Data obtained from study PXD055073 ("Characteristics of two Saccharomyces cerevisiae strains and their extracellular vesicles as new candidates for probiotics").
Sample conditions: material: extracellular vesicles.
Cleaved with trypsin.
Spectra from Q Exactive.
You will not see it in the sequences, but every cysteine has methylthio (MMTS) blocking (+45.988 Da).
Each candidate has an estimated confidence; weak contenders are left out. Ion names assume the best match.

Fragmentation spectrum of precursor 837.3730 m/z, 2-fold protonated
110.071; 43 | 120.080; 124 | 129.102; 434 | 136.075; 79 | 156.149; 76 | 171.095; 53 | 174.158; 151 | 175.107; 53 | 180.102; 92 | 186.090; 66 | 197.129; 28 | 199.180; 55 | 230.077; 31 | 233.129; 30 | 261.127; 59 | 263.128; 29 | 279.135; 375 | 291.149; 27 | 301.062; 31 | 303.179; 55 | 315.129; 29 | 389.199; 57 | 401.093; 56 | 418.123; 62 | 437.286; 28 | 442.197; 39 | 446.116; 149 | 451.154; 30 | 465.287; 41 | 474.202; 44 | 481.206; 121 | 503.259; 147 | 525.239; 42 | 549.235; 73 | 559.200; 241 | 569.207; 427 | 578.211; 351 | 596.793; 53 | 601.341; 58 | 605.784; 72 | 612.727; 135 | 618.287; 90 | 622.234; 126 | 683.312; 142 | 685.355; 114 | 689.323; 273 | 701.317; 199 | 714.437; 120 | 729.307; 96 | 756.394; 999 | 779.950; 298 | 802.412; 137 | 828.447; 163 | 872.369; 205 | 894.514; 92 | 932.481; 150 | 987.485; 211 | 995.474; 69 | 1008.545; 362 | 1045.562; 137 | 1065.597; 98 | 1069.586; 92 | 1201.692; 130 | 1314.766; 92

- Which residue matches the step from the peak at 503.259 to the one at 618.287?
  The gap comes to 115.028. The residue that fits is aspartate (D), residue mass 115.027.

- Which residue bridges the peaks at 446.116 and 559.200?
  The distance between the peaks is 113.084, which fits the residue mass of leucine or isoleucine (L/I), 113.084.

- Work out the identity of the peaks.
  y2 303.179
y4 503.259
y5 618.287
y6 689.323
y7 802.412
y9 987.485
b4 446.116
b5 559.200
a4 418.123

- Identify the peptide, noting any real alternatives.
  [-17.0265]-QCANLQNAIADAEQR (prob. 99%)

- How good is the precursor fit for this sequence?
  The calculated value is m/z 837.3721, and the resulting error is +1.0 ppm.

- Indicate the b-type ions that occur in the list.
  b4 and b5.